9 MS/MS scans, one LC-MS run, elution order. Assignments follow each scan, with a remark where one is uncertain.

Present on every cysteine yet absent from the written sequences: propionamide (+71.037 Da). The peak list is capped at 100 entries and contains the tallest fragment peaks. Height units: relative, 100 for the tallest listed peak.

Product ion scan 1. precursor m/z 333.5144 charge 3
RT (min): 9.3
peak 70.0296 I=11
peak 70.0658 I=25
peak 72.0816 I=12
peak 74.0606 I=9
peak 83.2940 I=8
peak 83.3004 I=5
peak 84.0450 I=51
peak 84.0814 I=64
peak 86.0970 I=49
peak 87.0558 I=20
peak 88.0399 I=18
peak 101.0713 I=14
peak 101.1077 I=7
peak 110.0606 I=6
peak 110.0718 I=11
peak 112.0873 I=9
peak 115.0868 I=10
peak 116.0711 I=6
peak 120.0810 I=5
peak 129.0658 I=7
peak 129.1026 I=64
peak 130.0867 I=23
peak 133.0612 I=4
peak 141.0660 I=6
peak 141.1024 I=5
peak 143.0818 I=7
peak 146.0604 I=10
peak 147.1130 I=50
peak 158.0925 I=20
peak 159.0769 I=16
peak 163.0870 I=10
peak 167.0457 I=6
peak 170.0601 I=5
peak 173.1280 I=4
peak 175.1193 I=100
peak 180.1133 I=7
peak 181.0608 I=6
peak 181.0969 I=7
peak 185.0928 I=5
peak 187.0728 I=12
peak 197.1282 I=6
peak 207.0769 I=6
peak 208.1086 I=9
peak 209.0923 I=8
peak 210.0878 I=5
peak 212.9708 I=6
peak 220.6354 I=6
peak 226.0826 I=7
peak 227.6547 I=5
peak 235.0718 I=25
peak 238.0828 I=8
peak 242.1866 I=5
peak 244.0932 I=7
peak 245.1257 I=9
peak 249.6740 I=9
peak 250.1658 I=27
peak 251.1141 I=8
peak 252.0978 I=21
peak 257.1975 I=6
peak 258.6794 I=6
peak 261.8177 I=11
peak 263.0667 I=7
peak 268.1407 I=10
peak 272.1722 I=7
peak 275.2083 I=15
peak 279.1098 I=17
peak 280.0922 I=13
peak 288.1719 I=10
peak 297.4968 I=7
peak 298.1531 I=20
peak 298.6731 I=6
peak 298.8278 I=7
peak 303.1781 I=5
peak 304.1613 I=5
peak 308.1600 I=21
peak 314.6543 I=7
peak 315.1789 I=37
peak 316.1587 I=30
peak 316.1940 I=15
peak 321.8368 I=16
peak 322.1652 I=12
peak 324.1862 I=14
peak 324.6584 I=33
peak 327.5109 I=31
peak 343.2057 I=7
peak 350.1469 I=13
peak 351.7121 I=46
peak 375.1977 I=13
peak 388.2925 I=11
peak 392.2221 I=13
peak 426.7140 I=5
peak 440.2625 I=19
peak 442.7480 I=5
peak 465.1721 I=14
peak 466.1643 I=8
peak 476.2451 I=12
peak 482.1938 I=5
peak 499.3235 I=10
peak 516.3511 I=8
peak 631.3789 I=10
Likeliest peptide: N(-17.03)QAADQIKK
Assignment confidence: outside chance, 35%
Other contenders: NQ(-17.03)AADQIKK [outside chance, 35%]
Localization is not certain.
Measured neutral mass: 997.521 Da
Assigned peaks (best match): 70.0296 (a1); 74.0606 (y1 2+); 84.0450 (immonium Q-NH3); 84.0814 (immonium K-NH3); 86.0970 (immonium L/I); 88.0399 (immonium D); 101.0713 (immonium Q); 101.1077 (immonium K); 129.1026 (y1-H2O); 130.0867 (y1-NH3); 147.1130 (y1); 226.0826 (b2); 250.1658 (y4-NH3 2+); 257.1975 (y2-H2O); 258.6794 (y4 2+); 275.2083 (y2); 279.1098 (b3-H2O); 280.0922 (b3-NH3); 316.1940 (y5 2+); 327.5109 (precursor-H2O 3+); 350.1469 (b4-H2O); 351.7121 (y6 2+); 388.2925 (y3); 426.7140 (b8 2+); 442.7480 (y8-NH3 2+); 465.1721 (b5-H2O); 499.3235 (y4-NH3); 516.3511 (y4); 631.3789 (y5)

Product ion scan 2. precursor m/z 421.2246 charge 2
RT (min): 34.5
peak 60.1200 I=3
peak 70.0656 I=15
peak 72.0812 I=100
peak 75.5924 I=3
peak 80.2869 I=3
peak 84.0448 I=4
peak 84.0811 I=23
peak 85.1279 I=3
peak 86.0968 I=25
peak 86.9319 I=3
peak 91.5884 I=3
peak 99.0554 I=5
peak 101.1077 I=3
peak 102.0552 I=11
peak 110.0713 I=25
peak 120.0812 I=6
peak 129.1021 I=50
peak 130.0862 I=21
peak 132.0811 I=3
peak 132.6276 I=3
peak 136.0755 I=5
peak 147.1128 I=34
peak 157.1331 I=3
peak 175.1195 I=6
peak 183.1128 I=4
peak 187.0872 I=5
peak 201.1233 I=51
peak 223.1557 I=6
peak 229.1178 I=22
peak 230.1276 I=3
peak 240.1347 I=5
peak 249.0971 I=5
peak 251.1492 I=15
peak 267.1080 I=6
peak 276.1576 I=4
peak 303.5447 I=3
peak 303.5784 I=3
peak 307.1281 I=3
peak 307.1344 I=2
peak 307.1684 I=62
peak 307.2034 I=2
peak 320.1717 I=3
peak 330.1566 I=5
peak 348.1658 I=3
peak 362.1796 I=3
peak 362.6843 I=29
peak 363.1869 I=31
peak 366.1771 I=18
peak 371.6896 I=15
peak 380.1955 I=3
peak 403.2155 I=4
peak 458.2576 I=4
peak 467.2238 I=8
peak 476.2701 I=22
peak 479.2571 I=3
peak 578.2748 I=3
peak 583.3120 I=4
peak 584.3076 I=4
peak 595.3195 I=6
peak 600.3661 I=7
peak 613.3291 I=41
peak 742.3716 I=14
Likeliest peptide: VEHLSEK
Assignment confidence: secure, 99%
Other contenders: none close
Measured neutral mass: 840.435 Da
Assigned peaks: 72.0812 (immonium V); 84.0448 (immonium E-H2O); 84.0811 (immonium K-NH3); 86.0968 (immonium L/I); 101.1077 (immonium K); 102.0552 (immonium E); 110.0713 (immonium H); 129.1021 (y1-H2O); 130.0862 (y1-NH3); 147.1128 (y1); 201.1233 (a2); 223.1557 (internal-HL-CO); 229.1178 (b2); 230.1276 (y4-NH3 2+); 240.1347 (b4 2+); 249.0971 (internal-EH-H2O); 251.1492 (internal-HL); 267.1080 (internal-EH); 276.1576 (y2); 307.1684 (y5 2+); 362.1796 (internal-EHL-H2O); 362.6843 (y6-H2O 2+); 363.1869 (y3); 366.1771 (b3); 371.6896 (y6 2+); 380.1955 (internal-EHL); 458.2576 (y4-H2O); 467.2238 (internal-EHLS); 476.2701 (y4); 479.2571 (b4); 595.3195 (y5-H2O); 613.3291 (y5); 742.3716 (y6)

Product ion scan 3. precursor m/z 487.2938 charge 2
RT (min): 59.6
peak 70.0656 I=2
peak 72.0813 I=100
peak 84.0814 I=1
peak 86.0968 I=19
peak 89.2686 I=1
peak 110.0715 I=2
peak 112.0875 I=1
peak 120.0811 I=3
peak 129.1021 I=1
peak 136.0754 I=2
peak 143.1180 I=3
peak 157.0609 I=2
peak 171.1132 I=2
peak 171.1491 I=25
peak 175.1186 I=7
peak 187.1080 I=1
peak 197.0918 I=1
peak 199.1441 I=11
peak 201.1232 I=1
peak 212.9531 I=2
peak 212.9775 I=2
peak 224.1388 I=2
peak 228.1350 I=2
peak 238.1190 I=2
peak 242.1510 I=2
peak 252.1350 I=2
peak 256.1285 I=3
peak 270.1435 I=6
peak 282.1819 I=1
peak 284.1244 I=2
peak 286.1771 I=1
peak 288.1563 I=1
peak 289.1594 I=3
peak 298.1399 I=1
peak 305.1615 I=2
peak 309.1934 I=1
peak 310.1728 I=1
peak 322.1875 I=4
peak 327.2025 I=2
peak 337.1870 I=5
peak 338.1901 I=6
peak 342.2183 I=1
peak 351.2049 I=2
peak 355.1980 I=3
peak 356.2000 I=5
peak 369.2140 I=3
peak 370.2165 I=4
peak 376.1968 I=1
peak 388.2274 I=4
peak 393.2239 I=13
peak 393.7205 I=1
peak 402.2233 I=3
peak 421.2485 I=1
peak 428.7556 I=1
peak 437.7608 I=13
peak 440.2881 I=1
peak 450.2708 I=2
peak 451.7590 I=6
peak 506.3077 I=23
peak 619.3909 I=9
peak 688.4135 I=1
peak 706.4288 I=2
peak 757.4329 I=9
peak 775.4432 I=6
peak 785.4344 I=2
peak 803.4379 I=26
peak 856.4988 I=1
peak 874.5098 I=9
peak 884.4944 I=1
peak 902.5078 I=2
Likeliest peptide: VVSS(-18.01)ILAFR
Assignment confidence: favoured, 70%
Other contenders: VVS(-18.01)SILAFR [outside chance, 20%]
Localization is not certain.
Measured neutral mass: 972.573 Da
Assigned peaks (best match): 72.0813 (immonium V); 86.0968 (immonium L/I); 112.0875 (immonium R-NH3); 120.0811 (immonium F); 157.0609 (internal-SS(-18.01)); 171.1491 (a2); 175.1186 (y1); 187.1080 (internal-VS); 199.1441 (b2); 238.1190 (internal-VSS(-18.01)-H2O); 252.1350 (internal-SS(-18.01)I-H2O); 256.1285 (internal-VSS(-18.01)); 270.1435 (internal-SS(-18.01)I); 286.1771 (b3); 305.1615 (y2-NH3); 322.1875 (y2); 327.2025 (a4); 337.1870 (b4-H2O); 355.1980 (b4); 369.2140 (internal-VSS(-18.01)I); 376.1968 (y3-NH3); 388.2274 (y7 2+); 393.2239 (y3); 428.7556 (y8-H2O 2+); 437.7608 (y8 2+); 450.2708 (b5-H2O); 506.3077 (y4); 619.3909 (y5); 688.4135 (y6); 757.4329 (y7-H2O); 775.4432 (y7); 856.4988 (y8-H2O); 874.5098 (y8)

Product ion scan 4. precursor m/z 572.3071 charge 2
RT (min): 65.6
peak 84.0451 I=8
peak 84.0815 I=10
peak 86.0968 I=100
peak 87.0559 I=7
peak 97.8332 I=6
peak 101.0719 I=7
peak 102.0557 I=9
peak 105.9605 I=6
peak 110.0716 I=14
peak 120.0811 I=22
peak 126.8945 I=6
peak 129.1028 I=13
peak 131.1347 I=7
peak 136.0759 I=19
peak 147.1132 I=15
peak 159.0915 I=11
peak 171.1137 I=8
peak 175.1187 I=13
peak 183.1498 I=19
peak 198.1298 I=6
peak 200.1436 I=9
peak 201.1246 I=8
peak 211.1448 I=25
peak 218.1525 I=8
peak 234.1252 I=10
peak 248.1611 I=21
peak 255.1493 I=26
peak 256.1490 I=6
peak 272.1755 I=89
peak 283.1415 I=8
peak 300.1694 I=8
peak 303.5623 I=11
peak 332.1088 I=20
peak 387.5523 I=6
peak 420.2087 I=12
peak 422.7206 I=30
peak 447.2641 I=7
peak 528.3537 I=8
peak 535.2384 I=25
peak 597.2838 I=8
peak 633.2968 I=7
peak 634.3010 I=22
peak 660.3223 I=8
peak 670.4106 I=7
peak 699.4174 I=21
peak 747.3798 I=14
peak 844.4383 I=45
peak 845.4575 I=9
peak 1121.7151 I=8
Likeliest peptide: WIPLVN(+0.98)GDTK
Assignment confidence: secure, 99%
Other contenders: none close
Measured neutral mass: 1142.600 Da
Assigned peaks: 84.0815 (immonium K-NH3); 86.0968 (immonium L/I); 129.1028 (y1-H2O); 147.1132 (y1); 159.0915 (immonium W); 183.1498 (internal-IP-CO); 211.1448 (internal-IP); 248.1611 (y2); 272.1755 (a2); 300.1694 (b2); 420.2087 (y4); 422.7206 (y8 2+); 535.2384 (y5); 597.2838 (internal-PLVN(+0.98)GD); 634.3010 (y6); 747.3798 (y7); 844.4383 (y8)

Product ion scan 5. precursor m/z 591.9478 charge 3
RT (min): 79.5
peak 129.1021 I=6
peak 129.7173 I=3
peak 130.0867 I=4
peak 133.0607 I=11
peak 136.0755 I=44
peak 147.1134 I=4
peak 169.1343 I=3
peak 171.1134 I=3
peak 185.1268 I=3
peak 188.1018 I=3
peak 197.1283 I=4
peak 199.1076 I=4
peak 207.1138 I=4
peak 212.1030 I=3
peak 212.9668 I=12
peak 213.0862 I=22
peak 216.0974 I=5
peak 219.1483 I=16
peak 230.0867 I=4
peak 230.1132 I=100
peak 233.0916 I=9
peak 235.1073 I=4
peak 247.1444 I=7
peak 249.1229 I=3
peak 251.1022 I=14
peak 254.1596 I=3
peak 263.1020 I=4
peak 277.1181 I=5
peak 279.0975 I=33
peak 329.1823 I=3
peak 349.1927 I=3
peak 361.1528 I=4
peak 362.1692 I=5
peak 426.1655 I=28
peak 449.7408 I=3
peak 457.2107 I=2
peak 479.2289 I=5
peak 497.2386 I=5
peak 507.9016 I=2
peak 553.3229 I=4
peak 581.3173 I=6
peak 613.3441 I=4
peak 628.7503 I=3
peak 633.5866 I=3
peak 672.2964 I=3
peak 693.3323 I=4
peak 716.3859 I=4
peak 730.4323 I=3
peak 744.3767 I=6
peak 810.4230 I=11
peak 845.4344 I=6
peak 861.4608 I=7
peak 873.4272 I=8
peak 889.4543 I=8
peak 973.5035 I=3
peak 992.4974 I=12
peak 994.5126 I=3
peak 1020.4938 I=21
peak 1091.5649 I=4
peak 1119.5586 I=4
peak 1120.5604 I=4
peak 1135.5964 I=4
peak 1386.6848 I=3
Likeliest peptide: YDFVFEYPRPVMPN
Assignment confidence: secure, 99%
Other contenders: none close
Measured neutral mass: 1772.822 Da
Assigned peaks: 133.0607 (y1); 136.0755 (immonium Y); 169.1343 (internal-PV-CO); 197.1283 (internal-PV); 212.1030 (y2-H2O); 213.0862 (y2-NH3); 219.1483 (internal-FV-CO); 230.1132 (y2); 235.1073 (internal-DF-CO); 247.1444 (internal-FV); 249.1229 (internal-FE-CO); 251.1022 (a2); 254.1596 (internal-PR); 263.1020 (internal-DF); 277.1181 (internal-FE); 279.0975 (b2); 361.1528 (y3); 362.1692 (internal-DFV); 426.1655 (b3); 672.2964 (b5); 810.4230 (y7)

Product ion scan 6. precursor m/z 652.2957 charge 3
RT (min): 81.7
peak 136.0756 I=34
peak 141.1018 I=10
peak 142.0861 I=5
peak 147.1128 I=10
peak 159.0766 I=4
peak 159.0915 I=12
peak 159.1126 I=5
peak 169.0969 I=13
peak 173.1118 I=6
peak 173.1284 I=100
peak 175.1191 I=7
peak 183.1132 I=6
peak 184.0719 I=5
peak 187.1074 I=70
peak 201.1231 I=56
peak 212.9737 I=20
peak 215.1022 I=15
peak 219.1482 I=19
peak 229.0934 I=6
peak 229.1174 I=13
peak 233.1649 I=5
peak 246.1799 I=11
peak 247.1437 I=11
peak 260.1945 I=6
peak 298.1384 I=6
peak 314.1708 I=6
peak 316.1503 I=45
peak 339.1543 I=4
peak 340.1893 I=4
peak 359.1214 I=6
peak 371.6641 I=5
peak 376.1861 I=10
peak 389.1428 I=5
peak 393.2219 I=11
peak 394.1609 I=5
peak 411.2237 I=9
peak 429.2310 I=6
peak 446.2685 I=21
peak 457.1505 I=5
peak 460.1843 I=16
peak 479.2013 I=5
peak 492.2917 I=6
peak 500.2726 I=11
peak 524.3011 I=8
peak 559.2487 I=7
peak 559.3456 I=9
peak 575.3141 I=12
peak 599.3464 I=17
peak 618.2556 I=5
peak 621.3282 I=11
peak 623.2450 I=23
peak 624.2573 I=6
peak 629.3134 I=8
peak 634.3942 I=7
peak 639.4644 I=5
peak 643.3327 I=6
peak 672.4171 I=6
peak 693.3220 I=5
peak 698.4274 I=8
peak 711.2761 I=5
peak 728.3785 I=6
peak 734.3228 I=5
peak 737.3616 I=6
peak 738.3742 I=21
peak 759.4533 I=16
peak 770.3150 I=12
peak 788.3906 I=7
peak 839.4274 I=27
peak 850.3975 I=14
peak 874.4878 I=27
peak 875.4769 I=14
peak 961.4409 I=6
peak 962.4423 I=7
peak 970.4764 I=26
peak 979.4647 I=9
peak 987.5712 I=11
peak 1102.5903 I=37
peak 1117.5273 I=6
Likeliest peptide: DVPASGM(+15.99)YFMTYEWLK picked at isotope +1
Assignment confidence: probable, 95%
Other contenders: none close
Measured neutral mass: 1953.865 Da (M+1 peak)
Assigned peaks: 136.0756 (immonium Y); 147.1128 (y1); 159.0915 (immonium W); 187.1074 (a2); 215.1022 (b2); 260.1945 (y2); 394.1609 (internal-TYE); 446.2685 (y3); 460.1843 (internal-PASGM(+15.99)); 575.3141 (y4); 623.2450 (internal-PASGM(+15.99)Y); 734.3228 (y11-NH3 2+); 738.3742 (y5); 839.4274 (y6); 970.4764 (y7); 1117.5273 (y8)

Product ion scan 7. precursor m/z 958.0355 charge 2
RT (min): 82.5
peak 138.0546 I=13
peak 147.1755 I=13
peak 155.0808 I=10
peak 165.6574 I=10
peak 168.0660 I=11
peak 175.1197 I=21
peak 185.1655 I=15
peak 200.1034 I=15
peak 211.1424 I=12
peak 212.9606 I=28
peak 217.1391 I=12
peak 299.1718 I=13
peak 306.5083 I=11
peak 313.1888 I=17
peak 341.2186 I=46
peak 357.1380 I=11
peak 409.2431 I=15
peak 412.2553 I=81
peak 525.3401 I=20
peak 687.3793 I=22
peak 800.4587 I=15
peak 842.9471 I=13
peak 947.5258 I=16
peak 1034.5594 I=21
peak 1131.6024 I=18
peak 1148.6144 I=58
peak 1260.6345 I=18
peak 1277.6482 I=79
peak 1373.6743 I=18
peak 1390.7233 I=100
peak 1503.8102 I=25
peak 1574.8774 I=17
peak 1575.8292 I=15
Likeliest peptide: LVQAIIENSFLNGEVIR
Assignment confidence: secure, 99%
Other contenders: none close
Measured neutral mass: 1914.056 Da
Assigned peaks: 175.1197 (y1); 185.1655 (a2); 200.1034 (internal-QA); 299.1718 (internal-VQA); 313.1888 (internal-QAI); 341.2186 (b3); 412.2553 (b4); 525.3401 (b5); 687.3793 (y6); 800.4587 (y7); 842.9471 (y15-H2O 2+); 947.5258 (y8); 1034.5594 (y9); 1148.6144 (y10); 1260.6345 (y11-NH3); 1277.6482 (y11); 1390.7233 (y12); 1503.8102 (y13); 1574.8774 (y14)

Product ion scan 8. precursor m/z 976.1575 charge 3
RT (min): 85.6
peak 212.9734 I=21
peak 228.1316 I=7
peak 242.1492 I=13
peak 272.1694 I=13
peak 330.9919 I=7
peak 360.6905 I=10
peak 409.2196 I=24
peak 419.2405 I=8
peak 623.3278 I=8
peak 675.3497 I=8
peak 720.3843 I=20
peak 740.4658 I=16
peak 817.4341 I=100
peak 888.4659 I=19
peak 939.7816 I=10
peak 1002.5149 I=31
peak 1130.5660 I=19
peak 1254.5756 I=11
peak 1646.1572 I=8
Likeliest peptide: IQSLVQWGLDSYEYLQNAPPGFFPR picked at isotope +1
Assignment confidence: probable, 90%
Other contenders: none close
Measured neutral mass: 2925.451 Da (M+1 peak)
Assigned peaks: 228.1316 (internal-VQ); 242.1492 (b2); 272.1694 (y2); 360.6905 (y6 2+); 409.2196 (y7 2+); 419.2405 (y3); 623.3278 (y5); 720.3843 (y6); 817.4341 (y7); 888.4659 (y8); 1002.5149 (y9); 1130.5660 (y10)

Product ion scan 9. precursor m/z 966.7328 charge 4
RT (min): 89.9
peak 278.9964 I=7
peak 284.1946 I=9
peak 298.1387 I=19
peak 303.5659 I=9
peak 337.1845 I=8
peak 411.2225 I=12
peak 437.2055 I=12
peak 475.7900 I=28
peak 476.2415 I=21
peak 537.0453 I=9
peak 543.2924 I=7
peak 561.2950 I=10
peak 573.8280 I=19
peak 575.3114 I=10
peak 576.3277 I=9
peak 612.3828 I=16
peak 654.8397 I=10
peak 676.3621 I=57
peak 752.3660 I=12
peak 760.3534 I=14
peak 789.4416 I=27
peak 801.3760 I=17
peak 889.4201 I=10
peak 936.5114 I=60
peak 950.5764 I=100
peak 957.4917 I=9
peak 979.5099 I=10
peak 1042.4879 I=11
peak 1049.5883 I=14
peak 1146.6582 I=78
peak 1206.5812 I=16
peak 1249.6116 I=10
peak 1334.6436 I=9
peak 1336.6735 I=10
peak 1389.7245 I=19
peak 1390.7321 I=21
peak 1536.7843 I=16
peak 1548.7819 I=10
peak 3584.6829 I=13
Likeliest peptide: GNSPVFNETLFFNVFDSPAELFNEPIFITVVDSR picked at isotope +2
Assignment confidence: probable, 85%
Other contenders: none close
Measured neutral mass: 3862.902 Da (M+2 peak)
Assigned peaks: 298.1387 (internal-PAE); 411.2225 (internal-PAEL); 437.2055 (b5-H2O); 476.2415 (y4); 573.8280 (y10 2+); 575.3114 (y5); 676.3621 (y6); 789.4416 (y7); 936.5114 (y8); 1042.4879 (b10-NH3); 1049.5883 (y9); 1146.6582 (y10); 1206.5812 (b11); 1389.7245 (y12); 1390.7321 (y12 iso1); 1536.7843 (y13)

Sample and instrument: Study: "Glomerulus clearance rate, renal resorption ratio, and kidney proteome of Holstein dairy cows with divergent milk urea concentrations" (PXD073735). The biological material was derived from Bos taurus. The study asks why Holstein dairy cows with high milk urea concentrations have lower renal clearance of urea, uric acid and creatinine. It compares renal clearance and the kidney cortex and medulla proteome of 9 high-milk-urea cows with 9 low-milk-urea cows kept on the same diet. Sample details: strain: German Holstein; material: kidney cortex and medulla; medium: total mixed ration, 15% crude protein. Digested with trypsin. Data acquired on Q Exactive HF.